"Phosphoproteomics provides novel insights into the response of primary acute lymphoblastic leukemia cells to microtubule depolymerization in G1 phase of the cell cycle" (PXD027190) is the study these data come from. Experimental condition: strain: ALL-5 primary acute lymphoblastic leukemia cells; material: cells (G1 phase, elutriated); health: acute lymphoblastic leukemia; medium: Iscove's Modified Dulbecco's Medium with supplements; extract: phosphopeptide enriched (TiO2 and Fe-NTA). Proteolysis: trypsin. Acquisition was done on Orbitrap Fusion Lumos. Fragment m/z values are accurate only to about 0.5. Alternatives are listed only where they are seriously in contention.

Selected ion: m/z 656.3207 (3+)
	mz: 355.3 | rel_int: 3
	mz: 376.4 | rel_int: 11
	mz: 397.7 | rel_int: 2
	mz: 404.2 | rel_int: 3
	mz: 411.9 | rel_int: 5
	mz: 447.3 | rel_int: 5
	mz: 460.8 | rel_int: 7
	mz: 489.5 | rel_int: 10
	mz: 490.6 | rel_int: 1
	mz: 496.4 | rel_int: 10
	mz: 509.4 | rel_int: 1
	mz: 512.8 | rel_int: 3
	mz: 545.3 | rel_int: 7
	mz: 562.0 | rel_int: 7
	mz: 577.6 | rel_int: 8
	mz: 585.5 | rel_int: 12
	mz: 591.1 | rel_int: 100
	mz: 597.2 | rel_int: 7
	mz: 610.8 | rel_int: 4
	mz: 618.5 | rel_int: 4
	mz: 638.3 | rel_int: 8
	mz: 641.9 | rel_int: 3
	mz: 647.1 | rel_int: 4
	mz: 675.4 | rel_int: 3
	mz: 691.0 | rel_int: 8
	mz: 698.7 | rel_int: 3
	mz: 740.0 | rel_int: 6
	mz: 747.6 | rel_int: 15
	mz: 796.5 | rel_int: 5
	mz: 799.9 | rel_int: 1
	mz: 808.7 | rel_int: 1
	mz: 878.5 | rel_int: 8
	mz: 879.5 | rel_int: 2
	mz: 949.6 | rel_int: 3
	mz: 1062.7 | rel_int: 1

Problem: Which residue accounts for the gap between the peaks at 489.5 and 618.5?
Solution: Subtraction gives 129.0, which matches the residue mass of glutamate (E) (129.0).

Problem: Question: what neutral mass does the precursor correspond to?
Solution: Using (m/z − 1.00728) × 3, the mass is 1965.940 Da.

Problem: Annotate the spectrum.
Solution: {"y1": 376.4, "y2": 489.5, "y3": 618.5, "y5": 878.5, "y6": 949.6, "y7": 1062.7, "b7++": 545.3, "b8++": 610.8, "b9++": 675.4, "b10++": 740.0, "b11++": 796.5, "b5-H3PO4++": 404.2, "b6-H3PO4++": 460.8, "b7-H3PO4++": 496.4, "b8-H3PO4++": 562.0, "b10-H3PO4++": 691.0, "b11-H3PO4++ or y4": 747.6, "y2 iso1": 490.6, "y5 iso1": 879.5}

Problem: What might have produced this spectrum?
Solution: [TMT6plex]-S[Phospho]RQGS[Phospho]LAMEELK[TMT6plex]
ID confidence: very strong, 99%
Other contenders: none close

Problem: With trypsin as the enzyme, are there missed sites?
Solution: 1 altogether: after R2.

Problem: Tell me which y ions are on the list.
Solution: y1, y2, y3, y5, y6 and y7.

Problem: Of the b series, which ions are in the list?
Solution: b7, b8, b9, b10 and b11.

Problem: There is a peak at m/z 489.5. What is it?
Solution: The ion y2 gives the peak at m/z 489.5; it corresponds to the last 2 residues (LK), charge 1+.